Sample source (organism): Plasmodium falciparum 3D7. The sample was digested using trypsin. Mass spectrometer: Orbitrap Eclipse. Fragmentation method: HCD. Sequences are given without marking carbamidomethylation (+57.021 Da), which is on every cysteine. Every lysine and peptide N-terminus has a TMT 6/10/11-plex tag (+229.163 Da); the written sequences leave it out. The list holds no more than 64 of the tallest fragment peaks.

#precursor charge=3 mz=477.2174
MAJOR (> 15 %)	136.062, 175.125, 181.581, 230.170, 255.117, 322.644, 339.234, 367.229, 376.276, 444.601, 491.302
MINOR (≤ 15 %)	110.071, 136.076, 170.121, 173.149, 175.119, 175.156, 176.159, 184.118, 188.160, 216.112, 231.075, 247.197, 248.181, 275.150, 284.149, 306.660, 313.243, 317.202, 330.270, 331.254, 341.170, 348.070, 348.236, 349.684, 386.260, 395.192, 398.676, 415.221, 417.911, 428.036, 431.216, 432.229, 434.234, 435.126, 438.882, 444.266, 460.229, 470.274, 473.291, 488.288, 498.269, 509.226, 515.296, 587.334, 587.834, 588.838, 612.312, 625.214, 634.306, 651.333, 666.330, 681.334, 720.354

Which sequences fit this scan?
HMNS[+79.9663]CDK - very high

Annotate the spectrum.
376.276 = y1; 491.302 = y2; 651.333 = y3; 367.229 = b1; 184.118 = b1(2+); 498.269 = b2; 612.312 = b3; 306.660 = b3(2+); 473.291 = y2-H2O; 634.306 = y3-NH3; 720.354 = y4-H3PO4; 681.334 = b4-H3PO4; 341.170 = b4-H3PO4(2+); 339.234 = a1; 470.274 = a2; 110.071 = H immonium; 230.170 = cleaved tag